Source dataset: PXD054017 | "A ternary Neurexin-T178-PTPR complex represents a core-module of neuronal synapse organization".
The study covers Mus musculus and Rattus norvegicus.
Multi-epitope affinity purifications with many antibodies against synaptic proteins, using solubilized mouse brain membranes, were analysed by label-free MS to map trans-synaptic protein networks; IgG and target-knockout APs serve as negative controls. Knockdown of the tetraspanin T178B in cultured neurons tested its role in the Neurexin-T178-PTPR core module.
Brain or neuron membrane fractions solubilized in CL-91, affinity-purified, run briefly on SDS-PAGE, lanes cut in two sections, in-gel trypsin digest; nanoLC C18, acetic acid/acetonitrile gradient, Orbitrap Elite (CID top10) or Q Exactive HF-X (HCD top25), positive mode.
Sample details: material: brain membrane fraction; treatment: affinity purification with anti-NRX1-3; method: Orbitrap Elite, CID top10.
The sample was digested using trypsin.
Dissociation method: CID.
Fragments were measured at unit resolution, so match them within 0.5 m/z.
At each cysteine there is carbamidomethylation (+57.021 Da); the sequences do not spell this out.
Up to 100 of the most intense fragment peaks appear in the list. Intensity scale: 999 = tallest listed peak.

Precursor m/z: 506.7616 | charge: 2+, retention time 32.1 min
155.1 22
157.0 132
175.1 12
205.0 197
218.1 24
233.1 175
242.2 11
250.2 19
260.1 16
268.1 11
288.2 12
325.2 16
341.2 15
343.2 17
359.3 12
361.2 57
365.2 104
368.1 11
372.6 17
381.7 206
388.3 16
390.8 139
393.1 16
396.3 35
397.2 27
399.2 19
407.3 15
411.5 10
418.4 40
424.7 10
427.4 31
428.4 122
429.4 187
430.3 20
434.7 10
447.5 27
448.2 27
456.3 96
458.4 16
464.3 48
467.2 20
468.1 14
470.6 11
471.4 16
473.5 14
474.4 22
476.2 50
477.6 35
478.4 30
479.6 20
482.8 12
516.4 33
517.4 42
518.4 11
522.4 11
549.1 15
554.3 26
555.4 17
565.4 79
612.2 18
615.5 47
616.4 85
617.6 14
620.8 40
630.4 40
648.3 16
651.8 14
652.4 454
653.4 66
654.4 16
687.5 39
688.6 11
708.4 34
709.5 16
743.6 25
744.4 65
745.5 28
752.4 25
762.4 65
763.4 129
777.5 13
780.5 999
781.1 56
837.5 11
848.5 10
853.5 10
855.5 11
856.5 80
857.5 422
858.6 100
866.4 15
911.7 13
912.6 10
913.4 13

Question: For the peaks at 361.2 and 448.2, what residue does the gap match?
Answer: The spacing of 87.0 matches serine (S), whose residue mass is 87.0.

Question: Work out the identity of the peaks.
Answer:
* 361.2 = y3
* 448.2 = y4
* 780.5 = y7
* 390.8 = y7^2
* 233.1 = b2
* 565.4 = b5
* 652.4 = b6
* 762.4 = y7-H2O
* 763.4 = y7-NH3
* 381.7 = y7-H2O^2
* 205.0 = a2
* 653.4 = b6 13C

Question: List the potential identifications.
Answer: MTNAFSTLK
P(correct): 0.98
Other contenders: none found

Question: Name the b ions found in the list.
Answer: b2, b5 and b6.

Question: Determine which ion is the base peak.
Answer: The signal at m/z 780.5 is annotated y7: the last 7 residues (NAFSTLK), charge 1+.

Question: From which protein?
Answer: inorganic diphosphatase (Ppa1, A0A8I6AI23, Rattus norvegicus), residues 42 to 50.

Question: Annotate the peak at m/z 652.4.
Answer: The m/z 652.4 peak is b6, meaning the first 6 residues (MTNAFS), charge 1+.